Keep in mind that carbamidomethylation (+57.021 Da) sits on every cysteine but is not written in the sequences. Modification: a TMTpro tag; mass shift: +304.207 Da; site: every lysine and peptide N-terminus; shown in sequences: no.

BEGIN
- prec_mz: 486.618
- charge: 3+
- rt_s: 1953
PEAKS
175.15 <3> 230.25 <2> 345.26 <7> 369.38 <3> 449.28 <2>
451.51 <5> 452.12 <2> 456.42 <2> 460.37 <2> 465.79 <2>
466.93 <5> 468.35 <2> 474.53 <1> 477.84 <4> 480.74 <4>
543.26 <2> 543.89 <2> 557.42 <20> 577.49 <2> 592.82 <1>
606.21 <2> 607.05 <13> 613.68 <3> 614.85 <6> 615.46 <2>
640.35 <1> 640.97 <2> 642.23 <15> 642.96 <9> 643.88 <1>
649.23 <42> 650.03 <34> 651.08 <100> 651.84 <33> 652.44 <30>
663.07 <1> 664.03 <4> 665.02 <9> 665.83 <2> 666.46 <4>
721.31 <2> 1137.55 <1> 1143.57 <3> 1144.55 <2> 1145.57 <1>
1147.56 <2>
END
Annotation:
y1	175.15
y3	345.26
y6	721.31
b1(2+)	369.38
b2(2+)	449.28
b4(2+)	557.42
b5(2+)	607.05
b6(2+)	642.23
y4-H2O	456.42
y5-H2O	543.26
p-H2O(3+)	480.74
Putative IDs: {"KCSEVAR": "90%"}
Chemical formula: C49[13C]14H110N14[15N]4O18S | Calculated monoisotopic mass: 1456.8317 Da | Explained intensity: 19% | Bond coverage: 5 of 6 | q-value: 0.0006 | Precursor neutral mass: 1456.832 Da | Residues the ladder does not order: S3-E4

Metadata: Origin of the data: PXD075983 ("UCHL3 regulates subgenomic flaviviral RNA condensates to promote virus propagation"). Species of origin: Homo sapiens. Recorded for this sample: strain: HEK293; material: streptavidin pulldown of cell lysate; extract: biotinylated proteins (BASU proximity labelling, streptavidin enrichment); mixed conditions: ZIKV sfRNA-BoxB or control RNA motif, Zika virus or mock infection. The digestion used trypsin. Fragmentation was carried out by CID, with Q Exactive HF as the instrument. MS2 resolution: low (0.5 m/z tolerance).